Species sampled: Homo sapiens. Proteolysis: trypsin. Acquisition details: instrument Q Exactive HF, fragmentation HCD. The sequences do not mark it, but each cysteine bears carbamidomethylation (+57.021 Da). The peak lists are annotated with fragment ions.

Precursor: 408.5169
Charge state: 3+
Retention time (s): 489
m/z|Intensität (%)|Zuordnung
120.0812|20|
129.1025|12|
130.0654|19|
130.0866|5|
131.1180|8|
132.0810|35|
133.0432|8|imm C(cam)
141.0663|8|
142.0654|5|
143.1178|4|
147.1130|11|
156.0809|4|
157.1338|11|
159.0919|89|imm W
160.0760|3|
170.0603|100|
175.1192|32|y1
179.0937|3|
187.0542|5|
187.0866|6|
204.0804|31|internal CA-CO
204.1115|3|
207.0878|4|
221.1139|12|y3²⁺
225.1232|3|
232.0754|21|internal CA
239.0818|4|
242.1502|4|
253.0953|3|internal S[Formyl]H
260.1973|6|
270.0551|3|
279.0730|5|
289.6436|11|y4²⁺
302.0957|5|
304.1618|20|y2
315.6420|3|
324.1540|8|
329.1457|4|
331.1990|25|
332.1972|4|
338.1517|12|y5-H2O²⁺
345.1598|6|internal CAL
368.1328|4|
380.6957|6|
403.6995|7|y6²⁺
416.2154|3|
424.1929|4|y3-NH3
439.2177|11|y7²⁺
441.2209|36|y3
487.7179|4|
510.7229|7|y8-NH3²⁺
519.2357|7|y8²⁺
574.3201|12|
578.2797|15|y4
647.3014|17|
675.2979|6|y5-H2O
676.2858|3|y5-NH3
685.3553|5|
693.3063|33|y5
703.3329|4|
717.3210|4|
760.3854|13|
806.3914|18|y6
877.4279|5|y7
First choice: WCALS[Formyl]HHER
Reliability: 90%
Modifications: formylation on S5
Elemental formula: C52H74N18O15S
Theoretical neutral mass: 1222.5302 Da
Precursor mass error: -1.1 ppm
Intensity explained: 49%
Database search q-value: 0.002
Species: Homo sapiens
Observed mass: 1222.529 Da
Order not fixed by the main ion series: none